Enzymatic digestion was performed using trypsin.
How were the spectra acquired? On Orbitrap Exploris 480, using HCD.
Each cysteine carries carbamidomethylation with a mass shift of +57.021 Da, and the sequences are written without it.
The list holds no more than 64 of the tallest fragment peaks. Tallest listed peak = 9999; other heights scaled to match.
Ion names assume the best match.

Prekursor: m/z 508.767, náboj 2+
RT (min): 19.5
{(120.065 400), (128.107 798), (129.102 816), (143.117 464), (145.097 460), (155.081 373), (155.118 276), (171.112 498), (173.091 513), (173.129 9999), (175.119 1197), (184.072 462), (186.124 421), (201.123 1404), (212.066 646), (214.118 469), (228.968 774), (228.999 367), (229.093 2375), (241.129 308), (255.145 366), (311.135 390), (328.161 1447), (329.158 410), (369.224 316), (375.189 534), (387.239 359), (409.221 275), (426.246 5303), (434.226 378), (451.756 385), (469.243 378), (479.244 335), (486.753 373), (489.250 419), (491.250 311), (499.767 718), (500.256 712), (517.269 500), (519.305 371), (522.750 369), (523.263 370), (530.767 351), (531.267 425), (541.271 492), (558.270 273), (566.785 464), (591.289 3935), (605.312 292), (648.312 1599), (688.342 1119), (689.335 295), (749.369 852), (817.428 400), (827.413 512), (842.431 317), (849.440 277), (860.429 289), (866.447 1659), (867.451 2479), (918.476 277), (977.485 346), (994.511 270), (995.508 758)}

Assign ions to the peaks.
y1 +R (175.119) | y3 +PP (369.224) | y4 +G (426.246) | y5 +D (541.271) | y6 +F (688.342) | b2 +AT (173.091) | b5 +RFD (591.289) | b6 +G (648.312) | y2-NH3 (255.145) | y4-NH3 (409.221) | y5-H2O (523.263) | y7-NH3 (827.413) | b2-H2O (155.081) | a2 (145.097) | precursor-H2O^2+ (499.767) | precursor-NH3^2+ (500.256)

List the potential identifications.
ATRFDGPPR 0.99

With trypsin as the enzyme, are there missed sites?
Missed cleavage count: 1; located after R3.